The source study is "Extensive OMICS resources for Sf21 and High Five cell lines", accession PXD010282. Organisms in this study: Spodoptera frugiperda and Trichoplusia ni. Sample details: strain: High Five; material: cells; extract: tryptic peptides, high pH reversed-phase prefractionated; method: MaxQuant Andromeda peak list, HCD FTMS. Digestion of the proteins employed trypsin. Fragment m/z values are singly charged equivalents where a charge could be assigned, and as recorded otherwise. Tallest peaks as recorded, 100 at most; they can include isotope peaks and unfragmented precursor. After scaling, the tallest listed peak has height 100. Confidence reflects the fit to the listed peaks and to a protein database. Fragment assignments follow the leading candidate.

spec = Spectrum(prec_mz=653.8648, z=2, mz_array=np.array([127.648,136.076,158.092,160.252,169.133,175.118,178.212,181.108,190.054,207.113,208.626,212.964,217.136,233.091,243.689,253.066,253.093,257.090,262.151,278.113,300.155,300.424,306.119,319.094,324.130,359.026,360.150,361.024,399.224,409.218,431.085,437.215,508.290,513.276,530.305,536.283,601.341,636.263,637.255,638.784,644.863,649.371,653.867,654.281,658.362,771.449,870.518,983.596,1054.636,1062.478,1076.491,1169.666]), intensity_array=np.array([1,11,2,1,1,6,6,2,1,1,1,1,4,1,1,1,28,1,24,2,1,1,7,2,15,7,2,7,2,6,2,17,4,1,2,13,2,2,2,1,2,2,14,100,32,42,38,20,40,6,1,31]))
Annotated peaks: y1-17 = 158.092, y1 = 175.118, b2 = 253.093, int DAL = 300.155, b3-18 = 306.119, b3 = 324.130, int DALV = 399.224, a4 = 409.218, b4 = 437.215, a5 = 508.290, y6-17 = 513.276, y6 = 530.305, b5 = 536.283, y7 = 601.341, prec-18^2+ = 644.863, b6 = 649.371, prec^2+ = 653.867, y8 = 658.362, y9 = 771.449, y10 = 870.518, y11 = 983.596, y12 = 1054.636, y13 = 1169.666
Interpretation: HDALVIGAGGAGLR, 0.99
Chemical formula: C56H95N19O17
Precursor error: -0.2 ppm
Intensity explained: 63%
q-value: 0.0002